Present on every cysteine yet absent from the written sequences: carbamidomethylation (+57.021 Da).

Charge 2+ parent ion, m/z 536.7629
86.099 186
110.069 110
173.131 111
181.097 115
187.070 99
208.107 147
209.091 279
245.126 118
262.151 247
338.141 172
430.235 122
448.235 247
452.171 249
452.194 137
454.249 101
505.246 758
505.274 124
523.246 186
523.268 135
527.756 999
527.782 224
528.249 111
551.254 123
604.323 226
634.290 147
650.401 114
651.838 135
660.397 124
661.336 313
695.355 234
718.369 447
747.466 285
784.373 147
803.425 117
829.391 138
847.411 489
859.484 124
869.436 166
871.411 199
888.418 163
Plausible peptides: {"QPEGGVGWSR": "99%"}
Theoretical neutral mass: 1071.5098 Da | Explained intensity: 60% | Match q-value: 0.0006 | Protein: Endosialin (CD248, Q9HCU0) | Protein positions: 216-225 | Precursor neutral mass: 1071.511 Da
Interpreted peaks: 527.756 parent-H2O++; 505.246 y(4); 847.411 y(8); 718.369 y(7); 661.336 y(6); 209.091 b(2)-NH3; 452.171 b(5)-NH3; 262.151 y(2); 448.235 y(3); 604.323 y(5); 338.141 b(3)-NH3; 208.107 b(2)-H2O; 829.391 y(8)-H2O; 551.254 b(6)-NH3; 245.126 y(2)-NH3; 528.249 parent-NH3++; 187.070 internal EG

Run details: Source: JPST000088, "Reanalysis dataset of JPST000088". Sample origin: Homo sapiens. Human dermal fibroblast proteome digested, analysed without prefractionation on a two-meter-long monolithic silica C18 capillary column coupled to a TripleTOF 5600; searched with ProteinPilot, X!Tandem and Comet at 1% FDR. Protein digestion was performed with trypsin. Source instrument: TripleTOF 5600.